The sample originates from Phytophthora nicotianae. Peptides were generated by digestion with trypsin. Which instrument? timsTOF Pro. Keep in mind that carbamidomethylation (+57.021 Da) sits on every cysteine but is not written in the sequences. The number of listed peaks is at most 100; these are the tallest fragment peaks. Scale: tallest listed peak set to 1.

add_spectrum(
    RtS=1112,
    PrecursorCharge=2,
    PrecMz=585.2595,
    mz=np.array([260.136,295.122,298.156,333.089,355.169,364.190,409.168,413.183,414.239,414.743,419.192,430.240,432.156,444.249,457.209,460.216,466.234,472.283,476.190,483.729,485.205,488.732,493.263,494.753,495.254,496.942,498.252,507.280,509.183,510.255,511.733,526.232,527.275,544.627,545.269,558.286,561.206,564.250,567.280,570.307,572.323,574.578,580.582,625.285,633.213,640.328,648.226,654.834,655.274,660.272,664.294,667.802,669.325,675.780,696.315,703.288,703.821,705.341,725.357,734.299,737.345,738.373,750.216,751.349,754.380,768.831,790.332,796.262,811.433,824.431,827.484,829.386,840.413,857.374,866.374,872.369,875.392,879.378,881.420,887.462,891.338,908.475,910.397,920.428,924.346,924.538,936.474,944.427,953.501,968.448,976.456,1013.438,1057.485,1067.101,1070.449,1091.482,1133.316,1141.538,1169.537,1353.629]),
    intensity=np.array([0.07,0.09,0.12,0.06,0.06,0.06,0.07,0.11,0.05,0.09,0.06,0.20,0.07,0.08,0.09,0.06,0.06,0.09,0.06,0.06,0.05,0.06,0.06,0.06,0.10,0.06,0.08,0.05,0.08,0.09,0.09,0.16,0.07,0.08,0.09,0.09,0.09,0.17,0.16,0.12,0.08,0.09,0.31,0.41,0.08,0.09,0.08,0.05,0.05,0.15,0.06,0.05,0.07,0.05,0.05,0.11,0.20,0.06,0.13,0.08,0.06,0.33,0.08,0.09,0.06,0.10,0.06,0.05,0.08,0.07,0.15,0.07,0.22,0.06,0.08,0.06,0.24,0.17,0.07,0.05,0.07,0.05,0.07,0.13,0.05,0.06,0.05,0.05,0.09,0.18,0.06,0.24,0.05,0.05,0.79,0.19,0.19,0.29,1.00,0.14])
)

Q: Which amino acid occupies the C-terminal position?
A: That is glutamate (E).

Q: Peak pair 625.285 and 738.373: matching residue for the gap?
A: They sit 113.088 apart, and that matches leucine or isoleucine (L/I) (residue mass 113.084).

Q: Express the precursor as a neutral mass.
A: Using (m/z − 1.00728) × 2, the mass is 1168.504 Da.

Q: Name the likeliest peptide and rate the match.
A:
  VGDCLDSKFE (99%)

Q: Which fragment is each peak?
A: 1070.449 [y9], 625.285 [y5], 738.373 [y6], 1013.438 [y8], 875.392 [b8], 660.272 [b6], 510.255 [y4], 511.733 [b9++], 444.249 [internal-LDSK], 432.156 [b4], 333.089 [internal-GDC], 857.374 [b8-H2O]